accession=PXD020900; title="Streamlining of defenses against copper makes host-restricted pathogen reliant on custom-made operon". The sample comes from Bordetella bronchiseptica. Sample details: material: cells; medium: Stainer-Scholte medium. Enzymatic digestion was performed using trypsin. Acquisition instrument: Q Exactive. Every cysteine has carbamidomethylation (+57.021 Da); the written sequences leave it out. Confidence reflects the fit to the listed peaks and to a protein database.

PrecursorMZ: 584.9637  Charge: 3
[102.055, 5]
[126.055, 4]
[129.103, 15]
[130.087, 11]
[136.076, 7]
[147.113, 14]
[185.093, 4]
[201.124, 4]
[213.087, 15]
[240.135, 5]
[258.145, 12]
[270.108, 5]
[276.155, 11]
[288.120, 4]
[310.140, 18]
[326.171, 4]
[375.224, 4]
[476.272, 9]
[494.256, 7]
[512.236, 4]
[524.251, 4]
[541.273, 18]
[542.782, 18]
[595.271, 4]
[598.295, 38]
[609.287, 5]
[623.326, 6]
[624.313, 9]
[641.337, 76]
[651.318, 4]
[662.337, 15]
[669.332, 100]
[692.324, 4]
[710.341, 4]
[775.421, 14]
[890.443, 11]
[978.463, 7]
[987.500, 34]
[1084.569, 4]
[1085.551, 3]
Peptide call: RPTADGAPPDLGETVEK
Estimated probability: 99%
Other possibilities: none close
Modified residues: none
Molecular formula: C74H121N21O28
Monoisotopic mass: 1751.8690 Da
Mass error: +0.2 ppm
Matched intensity: 91%
Cleavages seen: 11 of 16
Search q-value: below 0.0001
Source protein: Phenylacetate degradation enoyl-CoA hydratase PaaB (paaB, A0ABR4RB98)
Taxon: Bordetella bronchiseptica
Order not shown by the fragments: R1-D5, G12-E13
Peak assignments: y(1) 147.113 | y(2) 276.155 | y(3) 375.224 | y(4) 476.272 | y(6) 662.337 | y(7) 775.421 | y(8) 890.443 | y(9) 987.500 | y(9)²⁺ 494.256 | y(10)²⁺ 542.782 | b(5) 541.273 | b(6) 598.295 | b(7) 669.332 | b(10) 978.463 | y(1)-H2O 129.103 | y(1)-NH3 130.087 | y(2)-H2O 258.145 | b(5)-NH3 524.251 | b(7)-H2O 651.318 | a(7) 641.337 | int PD-CO 185.093 | int TV 201.124 | int PD 213.087 | int TAD-H2O 270.108 | int TAD 288.120 | int PPD 310.140 | int PDL 326.171 | int PDLGE 512.236 | int PPDLGE 609.287 | imm(E) 102.055